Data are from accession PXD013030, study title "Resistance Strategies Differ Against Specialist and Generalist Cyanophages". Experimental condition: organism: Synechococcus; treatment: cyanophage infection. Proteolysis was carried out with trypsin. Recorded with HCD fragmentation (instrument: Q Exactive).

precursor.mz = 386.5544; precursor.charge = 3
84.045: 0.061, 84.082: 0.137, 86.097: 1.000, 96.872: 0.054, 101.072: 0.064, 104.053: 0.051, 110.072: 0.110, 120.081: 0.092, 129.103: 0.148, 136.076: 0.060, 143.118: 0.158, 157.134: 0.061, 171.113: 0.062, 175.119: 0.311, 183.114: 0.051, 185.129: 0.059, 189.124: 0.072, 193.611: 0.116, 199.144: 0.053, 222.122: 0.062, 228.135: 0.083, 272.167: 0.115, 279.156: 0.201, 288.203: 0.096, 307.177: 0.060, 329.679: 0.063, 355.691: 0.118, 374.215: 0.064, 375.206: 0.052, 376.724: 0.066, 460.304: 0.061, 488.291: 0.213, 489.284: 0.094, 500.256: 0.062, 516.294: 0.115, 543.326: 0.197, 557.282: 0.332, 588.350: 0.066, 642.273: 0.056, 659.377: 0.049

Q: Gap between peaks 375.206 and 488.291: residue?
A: The distance between the peaks is 113.085, which fits the residue mass of leucine or isoleucine (L/I), 113.084.

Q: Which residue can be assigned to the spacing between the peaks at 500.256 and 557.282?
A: The gap comes to 57.026. The residue that fits is glycine (G), residue mass 57.021.

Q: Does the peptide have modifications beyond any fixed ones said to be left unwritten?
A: Yes. Mods: oxidation on M3.

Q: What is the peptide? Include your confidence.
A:
1. KVM[+15.9949]ILGGGPNR (prob. 99%)

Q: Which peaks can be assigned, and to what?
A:
* 86.097 = immonium L/I
* 557.282 = y6
* 175.119 = y1
* 488.291 = b4
* 143.118 = int(LG-28)
* 84.082 = immonium K-17
* 193.611 = y3(2+)
* 228.135 = int(LGG)
* 222.122 = y4(2+)
* 500.256 = y5
* 171.113 = int(LG)
* 375.206 = b3
* 104.053 = immonium M